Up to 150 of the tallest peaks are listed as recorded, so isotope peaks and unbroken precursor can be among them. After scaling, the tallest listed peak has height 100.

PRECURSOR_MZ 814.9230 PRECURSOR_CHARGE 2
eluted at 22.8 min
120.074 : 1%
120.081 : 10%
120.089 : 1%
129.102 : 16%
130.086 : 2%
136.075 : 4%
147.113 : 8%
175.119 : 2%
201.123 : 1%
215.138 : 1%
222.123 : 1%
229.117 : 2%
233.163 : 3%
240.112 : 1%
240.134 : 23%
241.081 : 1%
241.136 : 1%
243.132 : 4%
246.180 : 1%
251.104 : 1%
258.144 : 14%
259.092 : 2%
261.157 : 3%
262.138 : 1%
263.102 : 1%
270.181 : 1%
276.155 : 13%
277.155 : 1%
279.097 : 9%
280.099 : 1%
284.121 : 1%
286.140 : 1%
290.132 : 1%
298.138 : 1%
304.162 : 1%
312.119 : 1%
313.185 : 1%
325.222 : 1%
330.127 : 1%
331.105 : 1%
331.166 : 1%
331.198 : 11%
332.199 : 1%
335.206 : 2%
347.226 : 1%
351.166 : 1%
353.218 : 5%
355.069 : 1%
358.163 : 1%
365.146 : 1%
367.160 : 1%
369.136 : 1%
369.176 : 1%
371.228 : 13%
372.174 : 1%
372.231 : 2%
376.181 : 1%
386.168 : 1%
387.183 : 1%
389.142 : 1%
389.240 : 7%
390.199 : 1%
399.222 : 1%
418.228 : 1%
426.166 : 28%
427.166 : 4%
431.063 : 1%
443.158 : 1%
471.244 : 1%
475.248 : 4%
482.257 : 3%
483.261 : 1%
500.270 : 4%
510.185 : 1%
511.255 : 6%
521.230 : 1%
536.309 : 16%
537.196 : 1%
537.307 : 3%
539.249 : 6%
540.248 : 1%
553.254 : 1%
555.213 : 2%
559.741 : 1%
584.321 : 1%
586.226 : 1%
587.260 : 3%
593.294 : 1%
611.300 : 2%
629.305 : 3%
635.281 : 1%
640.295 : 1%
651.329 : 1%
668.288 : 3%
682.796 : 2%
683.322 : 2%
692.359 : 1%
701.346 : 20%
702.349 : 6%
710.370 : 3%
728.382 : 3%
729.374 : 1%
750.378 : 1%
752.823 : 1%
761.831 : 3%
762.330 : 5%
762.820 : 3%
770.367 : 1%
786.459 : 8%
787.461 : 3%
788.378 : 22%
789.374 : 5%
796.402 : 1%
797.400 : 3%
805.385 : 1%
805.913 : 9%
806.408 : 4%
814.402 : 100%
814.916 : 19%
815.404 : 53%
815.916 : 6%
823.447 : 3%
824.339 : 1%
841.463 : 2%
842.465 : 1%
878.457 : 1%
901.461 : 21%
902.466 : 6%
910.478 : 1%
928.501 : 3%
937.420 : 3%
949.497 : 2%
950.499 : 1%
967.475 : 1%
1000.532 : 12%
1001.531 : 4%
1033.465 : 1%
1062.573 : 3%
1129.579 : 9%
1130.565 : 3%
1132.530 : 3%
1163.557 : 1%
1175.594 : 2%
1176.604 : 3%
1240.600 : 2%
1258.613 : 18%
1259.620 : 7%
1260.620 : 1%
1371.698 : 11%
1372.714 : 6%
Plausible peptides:
* EKIEEVLSPEGSPSK - 0.99
Precursor mass error: +0.6 ppm | Bonds covered: 11 of 14 | Protein match: Gamma-adducin (ADD3, Q9UEY8) | Residues whose order the peaks leave open: E1-K2, P9-E10, P13-S14
What each peak is: 240.134 = b2-H2O, 788.378 = y8, 901.461 = y9, 701.346 = y7, 814.916 = parent²⁺, 1258.613 = y12, 129.102 = y1-H2O, 258.144 = b2, 371.228 = b3, 1000.532 = y10, 1371.698 = y13, 331.198 = y3, 1129.579 = y11, 805.913 = parent-H2O²⁺, 147.113 = y1, 1259.620 = y12 isotope, 902.466 = y9 isotope, 702.349 = y7 isotope, 353.218 = b3-H2O, 806.408 = parent-H2O²⁺ isotope, 500.270 = b4, 475.248 = y5, 1001.531 = y10 isotope, 243.132 = internal-IE, 482.257 = b4-H2O, 587.260 = y6-NH3, 823.447 = b7-H2O, 710.370 = b6-H2O, 728.382 = b6, 928.501 = b8, 372.231 = b3 isotope, 1240.600 = y12-H2O, 130.086 = y1-NH3, 259.092 = internal-EE, 841.463 = b7, 611.300 = b5-H2O, 229.117 = internal-EV, 418.228 = y4, 1260.620 = y12 2nd isotope, 910.478 = b8-H2O, 241.136 = b2-H2O isotope, 201.123 = internal-LS, 358.163 = internal-EEV, 842.465 = b7 isotope, 372.174 = internal-IEE, 332.199 = y3 isotope, 215.138 = internal-IE-CO, 770.367 = y8-H2O, 284.121 = internal-PEG, 241.081 = internal-EE-H2O, 471.244 = internal-IEEV, 483.261 = b4-H2O isotope, 313.185 = y3-H2O

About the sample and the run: Sample from Homo sapiens. Sample details: run type: fraction series; strain: Hep3B; material: cells; health: hepatocellular carcinoma; method: Q Exactive, data-dependent LC-MS/MS; fraction: fraction 19. The spectra were recorded with HCD fragmentation.